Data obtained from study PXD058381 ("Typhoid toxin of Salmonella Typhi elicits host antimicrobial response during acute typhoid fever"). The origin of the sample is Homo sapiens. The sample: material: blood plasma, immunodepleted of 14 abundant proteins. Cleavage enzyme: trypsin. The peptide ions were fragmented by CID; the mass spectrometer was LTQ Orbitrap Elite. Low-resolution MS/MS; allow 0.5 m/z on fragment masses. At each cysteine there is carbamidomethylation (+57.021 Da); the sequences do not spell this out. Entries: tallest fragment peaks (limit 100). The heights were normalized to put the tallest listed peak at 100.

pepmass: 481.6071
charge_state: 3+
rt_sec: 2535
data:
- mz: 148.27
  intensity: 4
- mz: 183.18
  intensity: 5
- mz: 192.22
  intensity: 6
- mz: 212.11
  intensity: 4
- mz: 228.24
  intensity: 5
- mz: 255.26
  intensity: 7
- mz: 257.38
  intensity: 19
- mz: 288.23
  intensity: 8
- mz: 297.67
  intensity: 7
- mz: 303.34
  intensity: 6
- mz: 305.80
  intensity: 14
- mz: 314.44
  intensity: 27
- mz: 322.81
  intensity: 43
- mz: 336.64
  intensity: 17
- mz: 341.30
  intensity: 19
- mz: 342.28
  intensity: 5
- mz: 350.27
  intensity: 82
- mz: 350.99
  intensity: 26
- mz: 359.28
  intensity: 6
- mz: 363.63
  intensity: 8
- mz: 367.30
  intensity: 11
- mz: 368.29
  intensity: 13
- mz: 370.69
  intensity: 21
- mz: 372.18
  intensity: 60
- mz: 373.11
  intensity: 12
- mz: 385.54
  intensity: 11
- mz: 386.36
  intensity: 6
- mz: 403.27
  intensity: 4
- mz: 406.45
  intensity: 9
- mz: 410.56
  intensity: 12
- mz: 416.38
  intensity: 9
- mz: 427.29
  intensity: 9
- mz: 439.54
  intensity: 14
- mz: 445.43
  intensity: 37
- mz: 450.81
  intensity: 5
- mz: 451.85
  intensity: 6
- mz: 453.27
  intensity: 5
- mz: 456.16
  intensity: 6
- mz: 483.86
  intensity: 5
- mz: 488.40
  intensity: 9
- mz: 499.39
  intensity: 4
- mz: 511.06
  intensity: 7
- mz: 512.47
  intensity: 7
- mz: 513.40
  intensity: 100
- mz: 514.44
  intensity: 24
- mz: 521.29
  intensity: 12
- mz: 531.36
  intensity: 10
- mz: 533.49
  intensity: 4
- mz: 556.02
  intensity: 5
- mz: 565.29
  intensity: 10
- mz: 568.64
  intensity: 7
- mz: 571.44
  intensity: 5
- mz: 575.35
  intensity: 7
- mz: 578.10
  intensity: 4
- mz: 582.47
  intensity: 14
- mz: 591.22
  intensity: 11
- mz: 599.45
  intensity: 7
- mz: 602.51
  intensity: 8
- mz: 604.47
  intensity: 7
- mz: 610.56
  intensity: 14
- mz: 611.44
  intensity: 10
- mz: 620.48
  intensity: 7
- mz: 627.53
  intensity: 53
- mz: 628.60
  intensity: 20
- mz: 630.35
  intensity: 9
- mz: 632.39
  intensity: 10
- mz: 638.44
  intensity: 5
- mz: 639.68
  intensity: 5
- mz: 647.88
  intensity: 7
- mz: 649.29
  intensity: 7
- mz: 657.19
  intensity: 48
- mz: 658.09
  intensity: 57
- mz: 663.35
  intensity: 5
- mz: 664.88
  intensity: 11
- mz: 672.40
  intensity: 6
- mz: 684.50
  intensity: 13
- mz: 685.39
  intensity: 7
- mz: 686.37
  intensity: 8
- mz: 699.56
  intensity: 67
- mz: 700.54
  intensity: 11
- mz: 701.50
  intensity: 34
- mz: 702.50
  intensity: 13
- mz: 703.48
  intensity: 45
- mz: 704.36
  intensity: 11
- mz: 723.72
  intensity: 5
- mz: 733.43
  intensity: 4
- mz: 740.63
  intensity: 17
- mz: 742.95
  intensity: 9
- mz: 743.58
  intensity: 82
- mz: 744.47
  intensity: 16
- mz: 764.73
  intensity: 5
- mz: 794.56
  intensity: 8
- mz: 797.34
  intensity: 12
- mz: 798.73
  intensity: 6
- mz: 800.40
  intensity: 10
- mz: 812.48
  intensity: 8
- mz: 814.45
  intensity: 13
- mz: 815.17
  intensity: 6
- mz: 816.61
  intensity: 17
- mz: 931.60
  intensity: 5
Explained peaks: 257.38 is y4 2+; 303.34 is y2; 314.44 is y5 2+; 406.45 is y7 2+; 416.38 is y3; 513.40 is y4; 533.49 is b4; 565.29 is y9 2+; 627.53 is y5; 628.60 is y5 iso1; 632.39 is b5; 658.09 is y11 2+; 703.48 is b6; 704.36 is b6 iso1; 740.63 is y6; 816.61 is b7
Likeliest peptide: KGEW(diox)VALNPLRK 85%; or something unlisted 15%
Molecular formula: C65H107N19O18; Mass error: -3.2 ppm; Matched intensity: 27%; Cleavages seen: 9 of 11; Protein: Complement factor H (CFH, P08603); Location: 68-79; Organism: Homo sapiens; Precursor neutral mass: 1441.799 Da; Stretches of unproven order: G2-E3, R11-K12